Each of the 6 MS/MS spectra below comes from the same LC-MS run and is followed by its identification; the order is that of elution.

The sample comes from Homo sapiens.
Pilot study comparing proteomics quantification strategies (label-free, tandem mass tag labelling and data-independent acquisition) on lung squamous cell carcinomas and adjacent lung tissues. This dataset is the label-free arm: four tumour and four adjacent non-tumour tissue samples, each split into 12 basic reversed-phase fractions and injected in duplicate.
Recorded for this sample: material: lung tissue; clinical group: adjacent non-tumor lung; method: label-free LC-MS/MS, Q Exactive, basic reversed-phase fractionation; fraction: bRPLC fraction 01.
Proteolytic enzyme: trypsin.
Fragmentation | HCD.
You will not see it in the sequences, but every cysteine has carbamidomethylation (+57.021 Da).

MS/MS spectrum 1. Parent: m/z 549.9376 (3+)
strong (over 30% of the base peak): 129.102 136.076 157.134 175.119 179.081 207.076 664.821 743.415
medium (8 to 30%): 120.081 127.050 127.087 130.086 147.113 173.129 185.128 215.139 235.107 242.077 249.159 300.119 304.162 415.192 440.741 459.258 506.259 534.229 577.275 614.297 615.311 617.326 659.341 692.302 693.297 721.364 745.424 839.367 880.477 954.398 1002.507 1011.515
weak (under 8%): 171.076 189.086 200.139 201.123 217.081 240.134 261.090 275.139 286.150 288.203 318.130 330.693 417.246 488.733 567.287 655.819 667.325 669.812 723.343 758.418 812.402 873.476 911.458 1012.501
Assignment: [Carbamyl]-YLTSEMHGARPGASK, 99%
Mods: carbamylation on the N-terminus; Monoisotopic mass: 1646.7835 Da; Cleavages seen: 8 of 14; Protein match: von Willebrand factor (VWF, P04275); Protein's organism: Homo sapiens
Interpreted peaks: 129.102 is y1-H2O+ | 130.086 is y1-NH3+ | 136.076 is imm(Y) | 147.113 is y1+ | 171.076 is internal TS-H2O | 179.081 is a1+ | 189.086 is internal TS | 207.076 is b1+ | 215.139 is internal LT | 217.081 is internal SE | 261.090 is internal EM | 300.119 is internal TSE-H2O | 318.130 is internal TSE | 440.741 is y9++ | 459.258 is y5+ | 506.259 is y10++ | 614.297 is y12++ | 655.819 is y13-H2O++ | 664.821 is y13++ | 721.364 is y14++ | 743.415 is y8+ | 880.477 is y9+ | 1011.515 is y10+

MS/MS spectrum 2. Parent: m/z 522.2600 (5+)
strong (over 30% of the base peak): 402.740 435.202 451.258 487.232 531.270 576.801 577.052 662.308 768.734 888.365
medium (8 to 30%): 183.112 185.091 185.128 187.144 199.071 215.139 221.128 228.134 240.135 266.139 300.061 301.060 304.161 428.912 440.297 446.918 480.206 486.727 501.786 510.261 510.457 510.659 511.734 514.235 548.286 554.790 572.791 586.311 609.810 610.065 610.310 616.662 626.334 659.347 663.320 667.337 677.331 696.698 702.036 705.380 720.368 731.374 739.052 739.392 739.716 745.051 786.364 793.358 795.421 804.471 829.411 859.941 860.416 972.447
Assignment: [Carbamyl]-EMAEKEKEKIEREKEELMER, 99%
Mods: carbamylation on the N-terminus; Monoisotopic mass: 2606.2680 Da; Cleavages seen: 12 of 19; Protein match: Moesin (MSN, P26038); Protein's organism: Homo sapiens
Interpreted peaks: 304.161 is y2+ | 435.202 is y3+ | 548.286 is y4+ | 610.310 is y9++ | 659.347 is y15+++ | 677.331 is y5+ | 702.036 is y16+++ | 731.374 is y11++ | 745.051 is y17+++ | 768.734 is y18+++ | 795.421 is y12++ | 859.941 is y13++

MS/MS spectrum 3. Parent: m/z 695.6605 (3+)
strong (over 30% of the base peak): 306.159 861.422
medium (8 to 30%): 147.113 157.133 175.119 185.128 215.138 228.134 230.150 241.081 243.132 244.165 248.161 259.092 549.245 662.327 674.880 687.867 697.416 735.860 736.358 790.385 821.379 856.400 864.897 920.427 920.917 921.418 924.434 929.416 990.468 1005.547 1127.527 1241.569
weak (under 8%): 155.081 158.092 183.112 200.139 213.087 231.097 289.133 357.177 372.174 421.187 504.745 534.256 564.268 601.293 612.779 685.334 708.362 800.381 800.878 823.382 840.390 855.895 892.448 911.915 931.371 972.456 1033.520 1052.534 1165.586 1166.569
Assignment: [Carbamyl]-ALEEETKNHEAQIQDMR, 99%
Mods: carbamylation on the N-terminus; Monoisotopic mass: 2083.9593 Da; Cleavages seen: 15 of 16; Protein match: Myosin-10 (MYH10, P35580); Protein's organism: Homo sapiens
Interpreted peaks: 158.092 is y1-NH3+ | 175.119 is y1+ | 200.139 is a2+ | 213.087 is internal ET-H2O | 215.138 is internal LE-CO | 228.134 is b2+ | 230.150 is internal TK | 231.097 is internal ET | 241.081 is internal EE-H2O | 243.132 is internal LE | 259.092 is internal EE | 289.133 is y2-NH3+ | 306.159 is y2+ | 357.177 is b3+ | 372.174 is internal LEE | 421.187 is y3+ | 549.245 is y4+ | 564.268 is y9++ | 612.779 is b10++ | 662.327 is y5+ | 685.334 is y11++ | 735.860 is y12++ | 736.358 is y12++ iso1 | 790.385 is y6+ | 800.381 is y13++ | 800.878 is y13++ iso1 | 855.895 is y14-H2O++ | 856.400 is y14-H2O++ iso1 | 861.422 is y7+ | 864.897 is y14++ | 920.917 is y15-NH3++ | 921.418 is y15-NH3++ iso1 | 929.416 is y15++ | 972.456 is y8-H2O+ | 990.468 is y8+ | 1127.527 is y9+ | 1241.569 is y10+

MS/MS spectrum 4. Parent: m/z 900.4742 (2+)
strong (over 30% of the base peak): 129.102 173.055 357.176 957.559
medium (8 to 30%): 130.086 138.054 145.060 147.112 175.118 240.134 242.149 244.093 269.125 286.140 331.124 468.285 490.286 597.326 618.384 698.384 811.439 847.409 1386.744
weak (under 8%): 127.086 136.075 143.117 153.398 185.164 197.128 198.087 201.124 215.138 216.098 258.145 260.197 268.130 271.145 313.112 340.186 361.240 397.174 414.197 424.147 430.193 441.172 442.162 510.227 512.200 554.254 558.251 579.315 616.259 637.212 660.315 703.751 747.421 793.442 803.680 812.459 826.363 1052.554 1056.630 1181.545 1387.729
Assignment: [Carbamyl]-EIQDSQVPLEKETLK, 99%
Mods: carbamylation on the N-terminus; Monoisotopic mass: 1798.9313 Da; Cleavages seen: 12 of 14; Protein match: Nestin (NES, P48681); Protein's organism: Homo sapiens
Interpreted peaks: 129.102 is y1-H2O+ | 130.086 is y1-NH3+ | 145.060 is a1+ | 147.112 is y1+ | 173.055 is b1+ | 197.128 is internal VP | 198.087 is internal SQ-H2O | 215.138 is internal TL | 216.098 is internal SQ | 242.149 is internal IQ | 244.093 is internal QD | 258.145 is a2+ | 260.197 is y2+ | 268.130 is b2-H2O+ | 286.140 is b2+ | 313.112 is internal QDS-H2O | 331.124 is internal QDS | 340.186 is internal PLE | 357.176 is internal IQD | 361.240 is y3+ | 397.174 is b3-NH3+ | 414.197 is b3+ | 430.193 is internal DSQV | 490.286 is y4+ | 512.200 is b4-NH3+ | 597.326 is internal PLEKE | 616.259 is b5+ | 618.384 is y5+ | 747.421 is y6+ | 826.363 is b7-NH3+ | 957.559 is y8+ | 1056.630 is y9+ | 1386.744 is y12+

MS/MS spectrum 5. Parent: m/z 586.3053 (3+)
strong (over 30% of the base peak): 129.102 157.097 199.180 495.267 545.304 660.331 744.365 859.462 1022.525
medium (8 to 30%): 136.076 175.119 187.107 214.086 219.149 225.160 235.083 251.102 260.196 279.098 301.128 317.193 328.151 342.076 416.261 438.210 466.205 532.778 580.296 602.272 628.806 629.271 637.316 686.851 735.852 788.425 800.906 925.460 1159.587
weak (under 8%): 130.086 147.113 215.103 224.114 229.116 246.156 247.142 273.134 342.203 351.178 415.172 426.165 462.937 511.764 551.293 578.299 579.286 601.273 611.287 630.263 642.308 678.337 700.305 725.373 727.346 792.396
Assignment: [Carbamyl]-LIDVNHYAKDEVAAR, 99%
Mods: carbamylation on the N-terminus; Monoisotopic mass: 1755.8904 Da; Cleavages seen: 14 of 14; Protein match: Spectrin alpha chain, non-erythrocytic 1 (SPTAN1, Q13813); Protein's organism: Homo sapiens
Interpreted peaks: 129.102 is a1+ | 136.076 is imm(Y) | 157.097 is b1+ | 175.119 is y1+ | 187.107 is internal DV-CO | 215.103 is internal DV | 229.116 is internal ID | 246.156 is y2+ | 273.134 is internal HY-CO | 301.128 is internal HY | 317.193 is y3+ | 351.178 is internal VNH | 415.172 is internal NHY | 416.261 is y4+ | 466.205 is internal DVNH | 511.764 is y9++ | 545.304 is y5+ | 580.296 is y10++ | 628.806 is y11-NH3++ | 637.316 is y11++ | 660.331 is y6+ | 678.337 is y12-NH3++ | 686.851 is y12++ | 735.852 is y13-NH3++ | 744.365 is y13++ | 788.425 is y7+ | 792.396 is y14-NH3++ | 800.906 is y14++ | 859.462 is y8+ | 1022.525 is y9+ | 1159.587 is y10+

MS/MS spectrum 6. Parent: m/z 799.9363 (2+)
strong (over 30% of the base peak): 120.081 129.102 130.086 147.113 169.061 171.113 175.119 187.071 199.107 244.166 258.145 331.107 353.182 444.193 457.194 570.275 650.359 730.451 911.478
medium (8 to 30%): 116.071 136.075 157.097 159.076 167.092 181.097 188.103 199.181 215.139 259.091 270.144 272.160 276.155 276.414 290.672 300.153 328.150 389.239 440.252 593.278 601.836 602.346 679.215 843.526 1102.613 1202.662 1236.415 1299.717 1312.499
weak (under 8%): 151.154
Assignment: EGLPTEEIKNVLEK, 99%
Mods: none; Monoisotopic mass: 1597.8563 Da; Cleavages seen: 9 of 13; Protein match: Utrophin (UTRN, P46939); Protein's organism: Homo sapiens
Interpreted peaks: 129.102 is y1-H2O+ | 130.086 is y1-NH3+ | 147.113 is y1+ | 159.076 is a2+ | 169.061 is b2-H2O+ | 171.113 is internal GL | 181.097 is internal PT-H2O | 187.071 is b2+ | 199.107 is internal PT | 258.145 is y2-H2O+ | 259.091 is internal EE | 272.160 is a3+ | 276.155 is y2+ | 300.153 is b3+ | 328.150 is internal PTE | 389.239 is y3+ | 457.194 is internal PTEE | 570.275 is internal PTEEI | 601.836 is y10++ | 602.346 is y5+ | 650.359 is y11++ | 730.451 is y6+ | 843.526 is y7+ | 1202.662 is y10+ | 1299.717 is y11+